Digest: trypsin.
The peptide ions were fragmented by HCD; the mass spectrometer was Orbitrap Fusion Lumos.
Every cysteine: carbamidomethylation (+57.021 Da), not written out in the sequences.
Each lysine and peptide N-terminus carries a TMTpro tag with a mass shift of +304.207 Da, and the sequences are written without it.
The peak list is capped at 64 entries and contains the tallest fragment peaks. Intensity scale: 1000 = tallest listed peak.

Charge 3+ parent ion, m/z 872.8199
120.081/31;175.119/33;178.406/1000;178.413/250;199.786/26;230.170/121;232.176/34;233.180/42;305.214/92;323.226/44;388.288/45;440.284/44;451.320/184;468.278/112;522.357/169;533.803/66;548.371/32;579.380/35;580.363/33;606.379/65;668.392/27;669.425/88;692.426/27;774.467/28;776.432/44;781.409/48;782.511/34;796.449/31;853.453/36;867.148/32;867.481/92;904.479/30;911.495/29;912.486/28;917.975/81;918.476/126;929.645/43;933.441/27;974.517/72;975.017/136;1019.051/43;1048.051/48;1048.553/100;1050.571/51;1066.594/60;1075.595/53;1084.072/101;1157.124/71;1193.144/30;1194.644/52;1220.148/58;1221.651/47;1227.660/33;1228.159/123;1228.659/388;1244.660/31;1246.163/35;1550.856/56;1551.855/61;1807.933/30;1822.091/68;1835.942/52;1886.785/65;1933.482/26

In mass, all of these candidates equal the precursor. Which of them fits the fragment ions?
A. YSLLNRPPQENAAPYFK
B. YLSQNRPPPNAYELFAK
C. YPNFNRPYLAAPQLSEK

Answer: B

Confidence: 0.99
What each peak is:
- 451.32: y1
- 522.36: y2
- 669.43: y3
- 782.51: y4
- 1550.86: y11
- 468.28: b1
- 668.39: b3
- 796.45: b4
- 1066.59: b6
- 533.80: b6++
- 853.45: b12++
- 917.98: b13++
- 974.52: b14++
- 1048.05: b15++
- 440.28: a1
- 867.15: p-NH3+++
- 120.08: F immonium
- 305.21: tag ion
- 867.48: p-NH3+++ M+1
- 918.48: b13++ M+1
- 975.02: b14++ M+1
- 1048.55: b15++ M+1
- 1551.86: y11 M+1